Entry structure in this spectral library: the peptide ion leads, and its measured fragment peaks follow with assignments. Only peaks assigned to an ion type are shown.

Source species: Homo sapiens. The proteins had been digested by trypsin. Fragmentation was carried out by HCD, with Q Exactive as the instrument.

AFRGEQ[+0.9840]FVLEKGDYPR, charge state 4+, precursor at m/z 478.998
136.0756:71 <Imm-Y>
175.1189:36 <y1>
191.1177:18 <a2>
215.1388:32 <LE-CO internal>
243.1338:19 <LE internal>
272.1714:22 <y2>
359.6788:15 <y6-NH3++>
368.1924:57 <y6++>
423.7085:37 <y7-H2O++>
432.7127:24 <y7++>
435.2344:63 <y3>
489.2557:77 <y8++>
538.7899:38 <y9++>
561.2772:35 <b5>
607.2810:96 <y5>
612.3245:14 <y10++>
662.3245:26 <a6>
690.3199:100 <b6>
735.3770:56 <y6>
809.3928:17 <a7>
837.3885:49 <b7>
864.4197:42 <y7>
977.5026:17 <y8>
Chance of being right: 99%

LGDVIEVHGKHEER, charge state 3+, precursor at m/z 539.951
143.1177:31 <a2>
171.1124:34 <b2>
175.1187:73 <y1>
187.1073:24 <DV-CO internal>
215.1028:14 <DV internal>
215.1385:14 <IE-CO internal>
243.1338:17 <IE internal>
272.1234:33 <GDV internal>
286.1392:67 <b3>
304.1608:35 <y2>
357.2144:25 <a4>
385.2098:16 <b4>
446.7219:53 <y7++>
496.2560:50 <y8++>
551.7703:23 <y9-H2O++>
560.7781:43 <y9++>
570.2612:30 <y4>
617.3195:79 <y10++>
666.8544:34 <y11++>
724.3686:40 <y12++>
752.8773:100 <y13++>
755.3774:75 <y6>
892.4364:67 <y7>
991.5037:24 <y8>
1120.5481:28 <y9>
Chance of being right: 99%